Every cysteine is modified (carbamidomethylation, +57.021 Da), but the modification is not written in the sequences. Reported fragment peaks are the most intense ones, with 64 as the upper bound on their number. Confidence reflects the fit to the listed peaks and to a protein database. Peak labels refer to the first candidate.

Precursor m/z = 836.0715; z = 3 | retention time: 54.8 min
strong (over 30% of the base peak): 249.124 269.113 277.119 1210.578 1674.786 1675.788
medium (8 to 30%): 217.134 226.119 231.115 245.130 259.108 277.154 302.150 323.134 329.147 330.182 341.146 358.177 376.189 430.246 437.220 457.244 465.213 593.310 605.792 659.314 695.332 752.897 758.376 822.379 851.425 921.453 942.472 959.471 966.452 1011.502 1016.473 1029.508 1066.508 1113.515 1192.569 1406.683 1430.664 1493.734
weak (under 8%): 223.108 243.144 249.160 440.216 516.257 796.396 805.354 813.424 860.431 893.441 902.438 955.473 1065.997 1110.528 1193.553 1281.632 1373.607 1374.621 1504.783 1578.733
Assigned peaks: 269.11 [y2], 695.33 [y6], 851.43 [y7], 966.45 [y8], 1113.52 [y9], 1210.58 [y10], 605.79 [y10 2+], 1430.66 [y12], 1674.79 [y14], 1016.47 [y17 2+], 1066.00 [y18 2+], 277.12 [b2], 376.19 [b3], 1192.57 [y10-H2O], 1193.55 [y10-NH3], 893.44 [y15-NH3 2+], 259.11 [b2-H2O], 358.18 [b3-H2O], 457.24 [b4-H2O], 1110.53 [b19-H2O 2+], 249.12 [a2], 217.13 [internal-PF-CO], 243.14 [internal-NK], 245.13 [internal-PF], 302.15 [internal-PFG], 329.15 [internal-VDN], 430.25 [internal-KPFG], 465.21 [internal-PFGY], 516.26 [internal-PFDR], 1675.79 [y14 M+1]
Best hit: EFVVDNKPFGYPFDRPVTESY [99%]
Bonds covered: 11 of 20
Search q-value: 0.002
Protein: Arylphorin-like (LOC113516215, A0ABM3N0F0)
Organism: Galleria mellonella
Neutral mass: 2505.193 Da
Cleavage: one end was not made by the enzyme
Stretches of unproven order: E1-F2, D5-K7, P8-F9, G10-Y11, P16-E19, S20-Y21

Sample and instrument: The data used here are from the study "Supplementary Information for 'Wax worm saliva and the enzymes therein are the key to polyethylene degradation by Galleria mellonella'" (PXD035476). Species sampled: Galleria mellonella. Sample conditions: material: saliva; time: larva; medium: beeswax. The digest was prepared with trypsin. Instrument: Q Exactive HF.